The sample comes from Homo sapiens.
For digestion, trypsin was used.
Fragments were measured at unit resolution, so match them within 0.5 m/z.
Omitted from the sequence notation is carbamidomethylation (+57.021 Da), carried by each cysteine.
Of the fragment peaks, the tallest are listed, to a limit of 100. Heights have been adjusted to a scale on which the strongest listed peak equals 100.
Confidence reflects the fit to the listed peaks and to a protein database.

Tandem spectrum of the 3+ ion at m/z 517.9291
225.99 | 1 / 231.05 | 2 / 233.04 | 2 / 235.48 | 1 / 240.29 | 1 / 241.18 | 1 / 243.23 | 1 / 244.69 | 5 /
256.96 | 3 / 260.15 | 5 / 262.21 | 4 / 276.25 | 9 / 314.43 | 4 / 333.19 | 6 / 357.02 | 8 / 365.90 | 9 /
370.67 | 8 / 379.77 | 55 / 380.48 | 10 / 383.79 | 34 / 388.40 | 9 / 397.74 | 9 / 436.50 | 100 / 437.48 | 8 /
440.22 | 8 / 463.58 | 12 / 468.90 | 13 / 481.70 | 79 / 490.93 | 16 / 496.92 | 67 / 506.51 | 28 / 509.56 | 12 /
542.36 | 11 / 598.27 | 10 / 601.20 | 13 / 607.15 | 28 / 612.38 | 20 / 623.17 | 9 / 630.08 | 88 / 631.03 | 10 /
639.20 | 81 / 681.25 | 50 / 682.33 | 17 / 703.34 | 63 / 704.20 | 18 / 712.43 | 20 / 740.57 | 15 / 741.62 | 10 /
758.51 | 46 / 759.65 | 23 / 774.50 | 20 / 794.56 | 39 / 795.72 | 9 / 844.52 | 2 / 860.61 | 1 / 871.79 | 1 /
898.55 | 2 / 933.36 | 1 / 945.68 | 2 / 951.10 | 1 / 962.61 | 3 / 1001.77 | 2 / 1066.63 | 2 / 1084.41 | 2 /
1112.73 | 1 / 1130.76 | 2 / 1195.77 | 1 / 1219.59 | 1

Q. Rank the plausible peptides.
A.
  FKEM(ox)ELPAKEADK [high]

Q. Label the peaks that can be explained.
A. 436.50 -> y8++; 630.08 -> y11-H2O++; 639.20 -> y11++; 481.70 -> b8++; 703.34 -> b12++ or y12++; 379.77 -> y7++; 681.25 -> b5; 758.51 -> y7; 794.56 -> b6; 759.65 -> y7 iso1; 682.33 -> b5 iso1; 397.74 -> b6++; 795.72 -> b6 iso1; 276.25 -> b2; 333.19 -> y3; 262.21 -> y2; 962.61 -> b8; 1130.76 -> y10-NH3

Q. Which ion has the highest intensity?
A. That peak, m/z 436.50, is y8++: the last 8 residues (LPAKEADK), charge 2+.

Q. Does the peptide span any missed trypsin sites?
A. 2 missed: after K2 and K9.

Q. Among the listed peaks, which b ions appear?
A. b2, b5, b6 and b8.